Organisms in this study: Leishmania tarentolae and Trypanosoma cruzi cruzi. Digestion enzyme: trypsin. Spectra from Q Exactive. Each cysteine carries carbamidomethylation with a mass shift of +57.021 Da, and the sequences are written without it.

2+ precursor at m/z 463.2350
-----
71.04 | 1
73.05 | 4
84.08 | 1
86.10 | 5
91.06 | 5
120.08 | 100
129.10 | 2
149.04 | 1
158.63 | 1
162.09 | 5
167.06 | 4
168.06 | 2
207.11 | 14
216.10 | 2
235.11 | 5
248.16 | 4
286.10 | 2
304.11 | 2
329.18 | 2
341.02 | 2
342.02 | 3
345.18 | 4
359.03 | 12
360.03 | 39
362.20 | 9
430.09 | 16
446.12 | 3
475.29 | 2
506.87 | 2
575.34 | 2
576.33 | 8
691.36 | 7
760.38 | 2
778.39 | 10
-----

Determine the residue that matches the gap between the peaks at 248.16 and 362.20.
Delta = 114.04; match: asparagine (N) (residue mass 114.04).

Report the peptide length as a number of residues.
It contains 8 residues.

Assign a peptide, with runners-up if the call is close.
FSDTINTK
Estimated probability: 99%

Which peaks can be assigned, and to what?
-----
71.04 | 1 ?
73.05 | 4 ?
84.08 | 1 imm. K-17
86.10 | 5 imm. L/I
91.06 | 5 ?
120.08 | 100 imm. F
129.10 | 2 y1-18
149.04 | 1 ?
158.63 | 1 ?
162.09 | 5 ?
167.06 | 4 ?
168.06 | 2 ?
207.11 | 14 a2
216.10 | 2 internal-NT
235.11 | 5 b2
248.16 | 4 y2
286.10 | 2 internal-SDT-18
304.11 | 2 internal-SDT
329.18 | 2 internal-TIN
341.02 | 2 ?
342.02 | 3 ?
345.18 | 4 y3-17
359.03 | 12 ?
360.03 | 39 ?
362.20 | 9 y3
430.09 | 16 ?
446.12 | 3 ?
475.29 | 2 y4
506.87 | 2 ?
575.34 | 2 ?
576.33 | 8 y5
691.36 | 7 y6
760.38 | 2 y7-18
778.39 | 10 y7
-----